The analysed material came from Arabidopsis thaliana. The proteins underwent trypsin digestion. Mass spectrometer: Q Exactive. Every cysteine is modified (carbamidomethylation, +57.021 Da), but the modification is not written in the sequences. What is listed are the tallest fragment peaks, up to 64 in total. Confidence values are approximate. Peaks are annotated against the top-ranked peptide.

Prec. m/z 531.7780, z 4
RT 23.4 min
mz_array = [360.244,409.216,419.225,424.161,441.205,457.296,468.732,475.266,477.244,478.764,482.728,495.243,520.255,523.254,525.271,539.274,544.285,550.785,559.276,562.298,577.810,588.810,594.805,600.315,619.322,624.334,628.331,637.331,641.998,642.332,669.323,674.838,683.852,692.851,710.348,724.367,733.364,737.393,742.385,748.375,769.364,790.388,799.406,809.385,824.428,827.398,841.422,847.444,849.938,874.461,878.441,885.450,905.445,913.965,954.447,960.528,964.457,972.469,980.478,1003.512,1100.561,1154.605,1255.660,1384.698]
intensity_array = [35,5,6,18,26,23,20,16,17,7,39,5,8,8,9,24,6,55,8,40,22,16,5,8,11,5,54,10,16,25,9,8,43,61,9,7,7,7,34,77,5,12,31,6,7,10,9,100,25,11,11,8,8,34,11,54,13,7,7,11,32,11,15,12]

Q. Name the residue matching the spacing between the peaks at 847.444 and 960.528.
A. Difference 113.084, in line with leucine or isoleucine (L/I) (residue mass 113.084).

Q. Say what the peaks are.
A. {"y_4": 475.27, "y_5 +S": 562.30, "y_6 +W": 748.38, "y_7 +V": 847.44, "y_8 +I": 960.53, "y_10 +GH": 1154.61, "y_10 2+": 577.81, "y_11 +T": 1255.66, "y_11 2+": 628.33, "y_11 3+": 419.23, "y_12 +E": 1384.70, "y_12 2+": 692.85, "y_13 2+ +V": 742.39, "y_14 2+ +N": 799.41, "y_15 2+ +T": 849.94, "y_16 2+ +A": 885.45, "y_17 2+ +G": 913.97, "y_18 3+ +P": 642.00, "y_5-H2O": 544.29, "y_11-H2O 2+": 619.32, "y_12-H2O 2+": 683.85, "y_15-NH3 2+": 841.42, "y_17-NH3 2+": 905.45, "y_18 3+ M+1": 642.33}

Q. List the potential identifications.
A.
1. LSPGATNVETGHIVWSDGKR	99%

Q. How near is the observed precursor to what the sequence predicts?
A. The theoretical value, m/z 531.7763, yields a relative error of +3.3 ppm.

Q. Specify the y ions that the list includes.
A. y4, y5, y6, y7, y8, y10, y11, y12, y13, y14, y15, y16, y17 and y18.

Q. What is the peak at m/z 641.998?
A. At m/z 641.998 the ion is y_18 3+, which denotes the last 18 residues (PGATNVETGHIVWSDGKR), charge 3+.

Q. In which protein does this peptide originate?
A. Subtilisin-like protease SBT1.5 (SBT1.5, Q9LUM3), residues 742 to 761 (not unique: other genes encoding it, 4).